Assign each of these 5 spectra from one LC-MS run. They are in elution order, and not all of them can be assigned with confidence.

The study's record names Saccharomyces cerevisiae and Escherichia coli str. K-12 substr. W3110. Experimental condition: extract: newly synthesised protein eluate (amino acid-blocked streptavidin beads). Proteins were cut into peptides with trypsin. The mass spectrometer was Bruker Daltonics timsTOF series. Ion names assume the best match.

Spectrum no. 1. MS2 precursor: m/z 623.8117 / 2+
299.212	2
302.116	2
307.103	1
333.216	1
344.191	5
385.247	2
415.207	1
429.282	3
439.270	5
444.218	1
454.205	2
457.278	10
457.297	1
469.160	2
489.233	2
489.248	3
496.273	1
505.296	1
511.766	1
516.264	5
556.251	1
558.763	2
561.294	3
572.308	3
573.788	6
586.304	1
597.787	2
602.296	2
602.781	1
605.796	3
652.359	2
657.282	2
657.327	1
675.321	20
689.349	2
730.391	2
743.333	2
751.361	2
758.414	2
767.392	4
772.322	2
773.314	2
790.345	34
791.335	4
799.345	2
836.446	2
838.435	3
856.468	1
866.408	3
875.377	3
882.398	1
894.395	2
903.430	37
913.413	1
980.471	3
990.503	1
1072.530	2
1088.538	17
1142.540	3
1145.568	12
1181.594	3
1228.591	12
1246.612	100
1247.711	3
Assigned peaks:
  489.248 y4
  675.321 y5
  790.345 y6
  903.430 y7
  516.264 y8^2+
  1088.538 y9
  1145.568 y10
  344.191 b4
  457.278 b5
  572.308 b6
  772.322 y6-18
  773.314 y6-17
  439.270 b5-18
  429.282 a5
  1246.612 parent
Suggested sequence: TGGKIDWQEGR
Confidence: very strong
Also possible: -
Calculated mass: 1245.6102 Da; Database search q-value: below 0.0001; Precursor neutral mass: 1245.609 Da; Order not fixed by the main ion series: Q8-R11

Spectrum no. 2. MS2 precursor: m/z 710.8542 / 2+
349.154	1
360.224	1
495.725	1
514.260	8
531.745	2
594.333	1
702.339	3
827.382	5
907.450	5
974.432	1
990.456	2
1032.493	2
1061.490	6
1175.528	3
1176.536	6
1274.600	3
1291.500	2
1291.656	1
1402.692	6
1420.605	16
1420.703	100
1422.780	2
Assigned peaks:
  360.224 y3
  907.450 y8
  1291.656 y11
  514.260 b4
  827.382 b7
  990.456 b8
  495.725 b8^2+
  1061.490 b9
  1175.528 b10
  1274.600 b11
  702.339 parent-17^2+
  1420.703 parent
Suggested sequence: ERLDPSEYANVK
Confidence: very strong
Also possible: -
Calculated mass: 1419.6994 Da; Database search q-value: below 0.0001; Precursor neutral mass: 1419.694 Da; Order not fixed by the main ion series: R2-D4, P5-E7

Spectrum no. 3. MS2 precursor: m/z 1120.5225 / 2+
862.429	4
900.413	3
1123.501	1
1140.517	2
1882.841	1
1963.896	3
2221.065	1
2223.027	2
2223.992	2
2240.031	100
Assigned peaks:
  862.429 y7
  1140.517 y9
  1963.896 y16
  900.413 b7
  1123.501 y9-17
  2240.031 parent
Suggested sequence: LYHEEEVTVYDPQDVEFK
Confidence: weak
Also possible: -
Precursor neutral mass: 2239.030 Da

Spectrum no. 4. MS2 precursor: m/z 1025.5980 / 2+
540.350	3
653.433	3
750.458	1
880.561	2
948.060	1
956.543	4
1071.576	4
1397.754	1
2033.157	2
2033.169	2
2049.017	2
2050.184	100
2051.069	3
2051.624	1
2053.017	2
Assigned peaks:
  956.543 y10
  1071.576 y11
  1397.754 y14
  540.350 b6
  653.433 b7
  880.561 b9
  750.458 b8-17
  2050.184 parent
Suggested sequence: GVKALAINLVDPAAAGTVIEK
Confidence: strong
Also possible: -
Calculated mass: 2049.1834 Da; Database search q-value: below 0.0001; Precursor neutral mass: 2049.181 Da; Order not fixed by the main ion series: G1-A6, N8-L9, P12-K21

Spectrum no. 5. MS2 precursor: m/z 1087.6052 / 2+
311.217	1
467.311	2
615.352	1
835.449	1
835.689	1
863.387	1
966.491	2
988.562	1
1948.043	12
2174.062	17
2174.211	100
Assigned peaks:
  988.562 y10
  1948.043 y20
  835.449 b17-18^2+
  2174.211 parent
Suggested sequence: LIPAAVEGGLHQIETASGAVLK
Confidence: weak
Also possible: -
Precursor neutral mass: 2173.196 Da